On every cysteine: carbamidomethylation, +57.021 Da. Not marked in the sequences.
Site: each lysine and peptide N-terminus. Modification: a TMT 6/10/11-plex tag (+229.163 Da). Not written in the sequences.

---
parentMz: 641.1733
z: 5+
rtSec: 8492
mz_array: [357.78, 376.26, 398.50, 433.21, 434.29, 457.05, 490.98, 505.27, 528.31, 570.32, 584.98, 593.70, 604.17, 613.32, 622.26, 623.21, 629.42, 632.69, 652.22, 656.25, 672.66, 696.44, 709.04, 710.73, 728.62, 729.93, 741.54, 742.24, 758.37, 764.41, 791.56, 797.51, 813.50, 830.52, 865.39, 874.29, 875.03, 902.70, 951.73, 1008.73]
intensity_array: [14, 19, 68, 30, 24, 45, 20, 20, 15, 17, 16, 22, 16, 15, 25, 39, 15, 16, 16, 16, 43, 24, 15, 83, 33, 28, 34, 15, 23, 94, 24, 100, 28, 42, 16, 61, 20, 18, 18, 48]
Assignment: VGNLTVVGKEPESILQVLSQM[Oxidation]EK (confident)
Modified residues: oxidation on M21 | Mass error: +0.1 ppm | Explained intensity: 38% | Backbone bonds with an ion: 9 of 22 | Protein's organism: Homo sapiens | Precursor neutral mass: 3200.830 Da
Fragment ions: 376.26 (y1) | 490.98 (y6^2+) | 505.27 (y2) | 613.32 (b4) | 652.22 (y3) | 696.44 (b5-H2O) | 728.62 (b10^2+) | 764.41 (y16^3+) | 797.51 (y17^3+) | 813.50 (b6) | 830.52 (y18^3+) | 874.29 (y13^2+)

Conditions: Source species: Homo sapiens. Sample conditions: fraction: 5. Digestion of the proteins employed trypsin. MS/MS on Orbitrap Fusion Lumos, fragmentation by CID. Fragments were measured at unit resolution, so match them within 0.5 m/z.